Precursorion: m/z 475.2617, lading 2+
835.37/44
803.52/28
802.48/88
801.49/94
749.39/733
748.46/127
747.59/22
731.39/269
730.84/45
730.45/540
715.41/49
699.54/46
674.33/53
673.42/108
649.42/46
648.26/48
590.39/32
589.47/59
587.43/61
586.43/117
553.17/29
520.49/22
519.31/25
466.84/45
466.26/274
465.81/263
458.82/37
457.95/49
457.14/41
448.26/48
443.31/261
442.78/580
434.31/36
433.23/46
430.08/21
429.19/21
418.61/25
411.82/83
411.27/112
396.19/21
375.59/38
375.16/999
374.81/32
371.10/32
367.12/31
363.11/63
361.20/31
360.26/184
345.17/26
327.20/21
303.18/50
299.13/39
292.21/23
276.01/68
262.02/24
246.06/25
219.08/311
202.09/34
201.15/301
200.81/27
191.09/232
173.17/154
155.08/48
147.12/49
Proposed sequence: M[+15.9949]AGSLIGGVK with an M+1 precursor
Conf.: high
Alternative assignments: LSSSLTVDK (very low)
Mods: oxidation on M1 | Molecular formula: C40H73N11O13S | Theoretical neutral mass: 947.5110 Da
Peaks accounted for (first sequence): 147.12 (y1) | 303.18 (y3) | 360.26 (y4) | 586.43 (y6) | 673.42 (y7) | 730.45 (y8) | 801.49 (y9) | 219.08 (b2) | 276.01 (b3) | 363.11 (b4) | 201.15 (b2-H2O) | 345.17 (b4-H2O) | 191.09 (a2) | 448.26 (a5) | 465.81 (parent-H2O 2+) | 361.20 (y4 13C) | 587.43 (y6 13C) | 674.33 (y7 13C)

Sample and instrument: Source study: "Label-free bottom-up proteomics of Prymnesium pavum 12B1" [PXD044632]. Sampled organism(s): Prymnesium parvum. Sample details: strain: 12B1; material: lyophilized cell pellet; extract: tryptic peptides (urea/SDS lysate). Digestion protease: trypsin. Fragmentation by CID; spectra measured on Orbitrap Fusion. Fragment tolerance: 0.5 m/z.